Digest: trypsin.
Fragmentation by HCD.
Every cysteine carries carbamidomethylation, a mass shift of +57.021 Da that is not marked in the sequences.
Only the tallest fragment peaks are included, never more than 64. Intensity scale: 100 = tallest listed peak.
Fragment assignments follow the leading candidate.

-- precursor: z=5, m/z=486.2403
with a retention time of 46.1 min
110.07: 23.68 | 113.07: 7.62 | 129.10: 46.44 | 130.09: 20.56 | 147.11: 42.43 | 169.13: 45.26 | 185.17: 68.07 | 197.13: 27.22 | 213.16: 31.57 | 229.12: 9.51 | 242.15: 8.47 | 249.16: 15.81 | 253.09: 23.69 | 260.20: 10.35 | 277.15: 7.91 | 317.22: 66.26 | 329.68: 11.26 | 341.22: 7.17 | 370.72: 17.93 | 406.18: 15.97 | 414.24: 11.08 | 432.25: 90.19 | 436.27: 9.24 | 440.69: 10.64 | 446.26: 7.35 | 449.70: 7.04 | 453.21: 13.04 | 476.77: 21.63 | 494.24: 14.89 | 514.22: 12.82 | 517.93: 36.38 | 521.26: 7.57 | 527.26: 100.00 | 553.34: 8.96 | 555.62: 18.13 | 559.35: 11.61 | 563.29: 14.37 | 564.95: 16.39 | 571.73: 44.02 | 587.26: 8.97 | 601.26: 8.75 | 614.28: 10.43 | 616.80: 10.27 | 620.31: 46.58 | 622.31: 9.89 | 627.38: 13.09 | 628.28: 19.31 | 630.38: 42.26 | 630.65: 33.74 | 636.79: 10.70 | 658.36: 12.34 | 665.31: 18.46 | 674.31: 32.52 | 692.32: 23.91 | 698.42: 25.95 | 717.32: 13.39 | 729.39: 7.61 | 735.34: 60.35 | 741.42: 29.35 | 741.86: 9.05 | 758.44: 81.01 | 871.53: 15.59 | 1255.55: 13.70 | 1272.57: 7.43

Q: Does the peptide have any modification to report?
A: Modifications to report: none.

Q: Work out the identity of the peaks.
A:
m/z 147.11: y1
m/z 260.20: y2
m/z 317.22: y3
m/z 432.25: y4
m/z 620.31: y6
m/z 735.34: y7
m/z 253.09: b2
m/z 453.21: b4
m/z 406.18: b7 2+
m/z 449.70: b8 2+
m/z 514.22: b9 2+
m/z 571.73: b10 2+
m/z 1255.55: b11
m/z 628.28: b11 2+
m/z 692.32: b12 2+
m/z 494.24: b13 3+
m/z 527.26: b14 3+
m/z 564.95: b15 3+
m/z 622.31: b17 3+
m/z 129.10: y1-H2O
m/z 130.09: y1-NH3
m/z 414.24: y4-H2O
m/z 717.32: y7-H2O
m/z 440.69: b8-H2O 2+
m/z 169.13: int PV-CO
m/z 185.17: int VI-CO
m/z 197.13: int PV
m/z 213.16: int VI
m/z 229.12: int DL
m/z 110.07: immonium H

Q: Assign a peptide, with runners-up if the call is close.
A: HDSIKDDSEDLKPVIDGMDGIK, near certain

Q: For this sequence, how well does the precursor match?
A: The calculated m/z is 486.2400, so the error is +0.7 ppm.

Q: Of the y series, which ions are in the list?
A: y1, y2, y3, y4, y6 and y7.

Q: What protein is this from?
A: Protein kinase C zeta type (PRKCZ, Q05513), residues 221 to 242.